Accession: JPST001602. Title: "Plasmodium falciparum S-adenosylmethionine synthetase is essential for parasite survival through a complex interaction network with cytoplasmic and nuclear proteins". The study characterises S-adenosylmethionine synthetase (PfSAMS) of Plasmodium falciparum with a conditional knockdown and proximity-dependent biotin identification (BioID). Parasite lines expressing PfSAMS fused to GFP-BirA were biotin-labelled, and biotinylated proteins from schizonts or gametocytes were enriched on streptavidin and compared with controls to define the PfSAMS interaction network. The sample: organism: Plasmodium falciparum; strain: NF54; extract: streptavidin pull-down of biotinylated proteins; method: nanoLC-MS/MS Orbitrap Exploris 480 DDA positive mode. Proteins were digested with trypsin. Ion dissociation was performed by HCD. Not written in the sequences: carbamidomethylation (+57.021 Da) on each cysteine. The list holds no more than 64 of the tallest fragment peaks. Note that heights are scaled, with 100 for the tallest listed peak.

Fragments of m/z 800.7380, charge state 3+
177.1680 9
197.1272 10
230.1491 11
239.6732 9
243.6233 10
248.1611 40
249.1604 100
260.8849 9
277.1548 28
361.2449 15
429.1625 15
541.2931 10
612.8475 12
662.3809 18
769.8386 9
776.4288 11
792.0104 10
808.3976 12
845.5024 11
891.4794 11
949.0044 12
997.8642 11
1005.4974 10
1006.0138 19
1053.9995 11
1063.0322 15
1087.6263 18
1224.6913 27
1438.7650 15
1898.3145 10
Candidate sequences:
  LYNNNDDIDVHELLEEIITK (99%)
Molecular formula: C105H166N26O38 | Calculated mass: 2399.1856 Da | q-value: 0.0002 | Neutral mass: 2399.192 Da | Order not fixed by the main ion series: L1-Y2, N4-D7, E12-L13, L14-I17, T19-K20
Fragment matches:
230.1491 y2-18
248.1611 y2
249.1604 a2
277.1548 b2
361.2449 y3
612.8475 y10^2+
662.3809 y11^2+
769.8386 b13-17^2+
776.4288 y13^2+
845.5024 y7
1005.4974 y17^2+
1053.9995 y18-17^2+
1087.6263 y9
1224.6913 y10
1438.7650 y12